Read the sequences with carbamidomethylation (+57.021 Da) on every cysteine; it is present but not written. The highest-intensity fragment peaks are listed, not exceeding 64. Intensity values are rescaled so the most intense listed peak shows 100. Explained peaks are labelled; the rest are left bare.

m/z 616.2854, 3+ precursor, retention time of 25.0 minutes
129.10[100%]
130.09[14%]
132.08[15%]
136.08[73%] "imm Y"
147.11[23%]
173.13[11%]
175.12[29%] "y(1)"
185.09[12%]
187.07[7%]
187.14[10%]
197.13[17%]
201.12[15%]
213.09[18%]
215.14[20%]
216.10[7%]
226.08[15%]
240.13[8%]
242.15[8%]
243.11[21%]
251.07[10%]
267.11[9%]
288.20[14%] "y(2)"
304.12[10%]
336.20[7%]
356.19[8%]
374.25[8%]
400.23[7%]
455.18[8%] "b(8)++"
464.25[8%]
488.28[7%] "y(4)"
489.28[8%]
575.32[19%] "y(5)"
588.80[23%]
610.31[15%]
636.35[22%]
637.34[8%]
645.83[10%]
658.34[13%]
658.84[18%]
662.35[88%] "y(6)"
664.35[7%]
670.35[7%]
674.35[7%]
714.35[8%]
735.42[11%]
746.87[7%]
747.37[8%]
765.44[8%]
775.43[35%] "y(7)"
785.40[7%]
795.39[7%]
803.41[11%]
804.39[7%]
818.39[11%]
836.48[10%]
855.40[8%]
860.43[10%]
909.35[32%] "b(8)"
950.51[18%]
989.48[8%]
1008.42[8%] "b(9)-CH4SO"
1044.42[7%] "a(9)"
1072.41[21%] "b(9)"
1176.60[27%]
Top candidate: M[+15.9949]FDRDGNGYISSAELR
ID confidence: 90%
PTMs: oxidation on M1
Theoretical neutral mass: 1845.8316 Da
Error: +1.5 ppm
Bond coverage: 7 of 15
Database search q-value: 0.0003
Source protein: EF-hand domain-containing protein (pdam_00003671, A0A3M6V177)
Location: 92-107
Neutral mass: 1845.834 Da
Looks chimeric with: NQLTTNPENTVFDAKR (3+), giving b(2) 243.11, b(3) 356.19, y(3) 374.25, y(4) 489.28, y(5) 636.35, y(8) 950.51, y(10) 1176.60

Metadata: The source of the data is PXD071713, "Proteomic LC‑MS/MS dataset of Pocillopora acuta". This one is from Pocillopora acuta. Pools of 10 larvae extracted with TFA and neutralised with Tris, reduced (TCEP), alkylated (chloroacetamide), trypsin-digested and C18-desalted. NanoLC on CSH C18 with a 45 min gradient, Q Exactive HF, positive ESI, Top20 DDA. Conditions of this sample: material: whole larvae (pool of 10); time: planula larva. Proteolysis was carried out with trypsin. The measurements used Q Exactive HF as the mass spectrometer and HCD for fragmentation.